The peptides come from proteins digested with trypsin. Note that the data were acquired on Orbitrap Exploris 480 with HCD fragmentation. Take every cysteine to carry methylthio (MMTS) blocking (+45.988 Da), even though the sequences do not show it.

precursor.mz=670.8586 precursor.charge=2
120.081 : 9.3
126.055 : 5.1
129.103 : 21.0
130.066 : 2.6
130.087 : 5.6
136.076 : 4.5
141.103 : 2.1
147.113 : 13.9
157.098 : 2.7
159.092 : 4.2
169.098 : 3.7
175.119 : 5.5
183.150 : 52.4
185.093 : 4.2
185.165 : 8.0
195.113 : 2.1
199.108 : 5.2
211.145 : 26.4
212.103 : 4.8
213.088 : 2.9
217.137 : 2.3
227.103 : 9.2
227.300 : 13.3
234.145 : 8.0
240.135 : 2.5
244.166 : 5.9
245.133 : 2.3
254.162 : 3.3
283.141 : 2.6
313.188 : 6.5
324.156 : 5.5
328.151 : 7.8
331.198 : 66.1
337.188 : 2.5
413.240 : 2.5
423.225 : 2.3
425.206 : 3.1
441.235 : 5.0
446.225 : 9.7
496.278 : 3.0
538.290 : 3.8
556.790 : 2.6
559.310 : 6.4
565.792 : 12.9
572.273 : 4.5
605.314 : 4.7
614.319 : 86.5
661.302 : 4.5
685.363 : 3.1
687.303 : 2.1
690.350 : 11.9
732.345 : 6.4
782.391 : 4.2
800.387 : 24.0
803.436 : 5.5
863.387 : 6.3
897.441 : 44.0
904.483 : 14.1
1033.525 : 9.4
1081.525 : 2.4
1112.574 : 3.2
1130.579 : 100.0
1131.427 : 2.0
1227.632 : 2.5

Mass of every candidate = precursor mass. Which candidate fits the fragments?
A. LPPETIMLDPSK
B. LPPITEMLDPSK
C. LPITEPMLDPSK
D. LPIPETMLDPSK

Option: A; peptide: LPPETIMLDPSK.

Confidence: 0.99
Marked peaks: 1130.579 -> y10+ | 614.319 -> y11++ | 331.198 -> y3+ | 183.150 -> a2+ | 211.145 -> b2+ | 129.103 -> y1-H2O+ | 904.483 -> y8+ | 147.113 -> y1+ | 565.792 -> y10++ | 690.350 -> y6+ | 446.225 -> y4+ | 1033.525 -> y9+ | 227.103 -> int PE | 234.145 -> y2+ | 328.151 -> int PET | 313.188 -> y3-H2O+ | 559.310 -> y5+ | 130.087 -> y1-NH3+ | 803.436 -> y7+ | 324.156 -> int PPE | 199.108 -> int PE-CO | 441.235 -> int PETI | 605.314 -> y11-H2O++ | 572.273 -> int PETIM | 185.093 -> int PS | 538.290 -> b5+ | 1112.574 -> y10-H2O+ | 425.206 -> int PPET | 685.363 -> int PETIML | 213.088 -> int DP | 157.098 -> int PS-CO | 556.790 -> y10-H2O++ | 1227.632 -> y11+ | 245.133 -> int IM | 217.137 -> int IM-CO | 195.113 -> int PP